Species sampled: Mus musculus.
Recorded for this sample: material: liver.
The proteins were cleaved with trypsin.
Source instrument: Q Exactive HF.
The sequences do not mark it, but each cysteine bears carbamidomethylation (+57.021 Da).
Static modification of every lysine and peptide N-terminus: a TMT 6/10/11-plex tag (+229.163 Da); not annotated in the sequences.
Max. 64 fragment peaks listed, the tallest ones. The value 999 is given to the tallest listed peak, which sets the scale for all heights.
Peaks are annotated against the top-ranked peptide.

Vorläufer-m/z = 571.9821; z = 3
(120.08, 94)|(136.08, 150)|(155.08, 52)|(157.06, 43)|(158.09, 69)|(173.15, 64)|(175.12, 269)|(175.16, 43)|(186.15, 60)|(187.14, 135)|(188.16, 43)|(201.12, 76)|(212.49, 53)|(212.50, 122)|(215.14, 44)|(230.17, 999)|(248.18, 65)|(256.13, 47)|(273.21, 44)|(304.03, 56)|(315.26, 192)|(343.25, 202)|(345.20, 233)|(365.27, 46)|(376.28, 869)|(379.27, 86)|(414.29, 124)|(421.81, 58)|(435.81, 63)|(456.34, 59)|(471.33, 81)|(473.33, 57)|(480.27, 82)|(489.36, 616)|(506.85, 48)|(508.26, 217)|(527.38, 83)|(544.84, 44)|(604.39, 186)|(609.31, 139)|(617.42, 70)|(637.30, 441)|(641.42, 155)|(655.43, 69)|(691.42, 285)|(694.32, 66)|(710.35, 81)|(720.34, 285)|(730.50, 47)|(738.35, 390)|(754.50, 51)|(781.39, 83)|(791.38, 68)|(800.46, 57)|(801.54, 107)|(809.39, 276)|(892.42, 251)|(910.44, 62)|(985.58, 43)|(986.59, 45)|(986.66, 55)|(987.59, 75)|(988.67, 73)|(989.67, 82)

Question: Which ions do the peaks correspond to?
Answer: {"376.28": "y1", "489.36": "y2", "604.39": "y3", "691.42": "y4", "345.20": "b1", "508.26": "b2", "637.30": "b3", "738.35": "b4", "809.39": "b5", "910.44": "b6", "720.34": "b4-H2O", "791.38": "b5-H2O", "892.42": "b6-H2O", "480.27": "a2", "609.31": "a3", "710.35": "a4", "781.39": "a5", "187.14": "internal TL-CO", "201.12": "internal LS", "215.14": "internal TL", "136.08": "Imm-Y", "230.17": "intact tag"}

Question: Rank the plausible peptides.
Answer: DYETATLSDIK
How sure: 0.99

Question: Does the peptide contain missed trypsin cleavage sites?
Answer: None.

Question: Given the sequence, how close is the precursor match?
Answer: The calculated value is m/z 571.9819, and the resulting error is +0.4 ppm.